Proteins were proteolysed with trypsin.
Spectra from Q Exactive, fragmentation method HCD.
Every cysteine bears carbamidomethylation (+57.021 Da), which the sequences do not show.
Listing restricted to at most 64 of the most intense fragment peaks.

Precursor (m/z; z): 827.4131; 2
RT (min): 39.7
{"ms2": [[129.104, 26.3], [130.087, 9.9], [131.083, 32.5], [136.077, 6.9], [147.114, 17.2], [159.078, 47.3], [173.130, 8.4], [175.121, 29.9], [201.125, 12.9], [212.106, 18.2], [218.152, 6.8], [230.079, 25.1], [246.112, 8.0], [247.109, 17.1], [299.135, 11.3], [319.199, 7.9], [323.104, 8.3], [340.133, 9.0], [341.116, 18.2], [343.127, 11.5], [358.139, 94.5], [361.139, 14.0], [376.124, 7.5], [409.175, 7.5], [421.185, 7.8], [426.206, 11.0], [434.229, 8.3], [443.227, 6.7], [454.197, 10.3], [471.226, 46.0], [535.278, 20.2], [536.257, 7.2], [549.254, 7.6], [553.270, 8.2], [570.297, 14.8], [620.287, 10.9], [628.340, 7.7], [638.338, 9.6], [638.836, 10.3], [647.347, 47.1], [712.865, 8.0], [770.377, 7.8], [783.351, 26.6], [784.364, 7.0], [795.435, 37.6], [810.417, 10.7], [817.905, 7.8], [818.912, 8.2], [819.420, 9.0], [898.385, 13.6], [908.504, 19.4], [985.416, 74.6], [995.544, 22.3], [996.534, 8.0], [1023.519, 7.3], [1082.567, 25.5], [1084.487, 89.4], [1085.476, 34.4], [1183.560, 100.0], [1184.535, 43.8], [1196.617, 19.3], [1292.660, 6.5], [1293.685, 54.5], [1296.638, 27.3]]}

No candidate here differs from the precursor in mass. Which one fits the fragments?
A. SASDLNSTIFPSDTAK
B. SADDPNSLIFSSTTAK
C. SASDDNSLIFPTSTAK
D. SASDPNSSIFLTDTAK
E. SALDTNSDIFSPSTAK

D; SASDPNSSIFLTDTAK.

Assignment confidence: 99%
Assigned peaks:
y1	147.114
y2	218.152
y3	319.199
y4	434.229
y5	535.278
y7	795.435
y8	908.504
y9	995.544
y10	1082.567
y11	1196.617
y12	1293.685
y12^2+	647.347
b2	159.078
b3	246.112
b4	361.139
y1-H2O	129.104
y1-NH3	130.087
y2-NH3	201.125
y12-H2O^2+	638.338
y12-NH3^2+	638.836
b4-H2O	343.127
a2	131.083
prec-NH3^2+	818.912
prec-NH3^2+ isotope	819.420